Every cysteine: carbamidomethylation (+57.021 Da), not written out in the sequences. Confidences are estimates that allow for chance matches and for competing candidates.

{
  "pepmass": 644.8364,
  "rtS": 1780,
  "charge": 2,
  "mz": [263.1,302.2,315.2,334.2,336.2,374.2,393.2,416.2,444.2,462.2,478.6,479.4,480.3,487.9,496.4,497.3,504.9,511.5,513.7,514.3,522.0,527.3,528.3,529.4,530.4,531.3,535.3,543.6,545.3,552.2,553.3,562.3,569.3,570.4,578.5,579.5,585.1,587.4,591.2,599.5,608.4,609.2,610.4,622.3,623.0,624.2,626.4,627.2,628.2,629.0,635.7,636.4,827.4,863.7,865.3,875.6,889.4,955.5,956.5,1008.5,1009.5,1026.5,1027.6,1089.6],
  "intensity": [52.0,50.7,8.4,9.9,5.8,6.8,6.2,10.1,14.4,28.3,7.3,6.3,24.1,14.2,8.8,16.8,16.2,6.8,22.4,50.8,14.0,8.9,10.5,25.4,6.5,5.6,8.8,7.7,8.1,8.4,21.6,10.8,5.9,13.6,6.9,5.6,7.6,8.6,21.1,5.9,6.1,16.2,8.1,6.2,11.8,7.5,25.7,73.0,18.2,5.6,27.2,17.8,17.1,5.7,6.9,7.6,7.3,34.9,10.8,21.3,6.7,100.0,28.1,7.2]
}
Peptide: AQDQLRDKAPF 0.99
PTMs: none | Elemental formula: C56H89N17O18 | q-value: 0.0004 | Protein: Mannosyl-oligosaccharide 1,2-alpha-mannosidase IA (MAN1A1, P33908) | Location: 158-168 | Protein's organism: Homo sapiens | Observed mass: 1287.658 Da | Specificity: one end was not made by the enzyme
Peak annotations: 263.1 [y2], 334.2 [y3], 462.2 [y4], 487.9 [y8++], 1089.6 [y9], 545.3 [y9++], 609.2 [y10++], 315.2 [b3], 827.4 [b7], 955.5 [b8], 1026.5 [b9], 562.3 [b10++], 444.2 [y4-H2O], 1008.5 [b9-H2O], 1027.6 [b9 M+1]

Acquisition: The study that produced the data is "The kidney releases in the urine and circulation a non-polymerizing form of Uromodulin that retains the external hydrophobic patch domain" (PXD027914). Sample source (organism): Homo sapiens. Sample conditions: method: Orbitrap Fusion Lumos, chymotrypsin digest, CID. Protease: chymotrypsin. Fragmentation mode: CID. Fragment masses are of low resolution, good to about 0.5 m/z.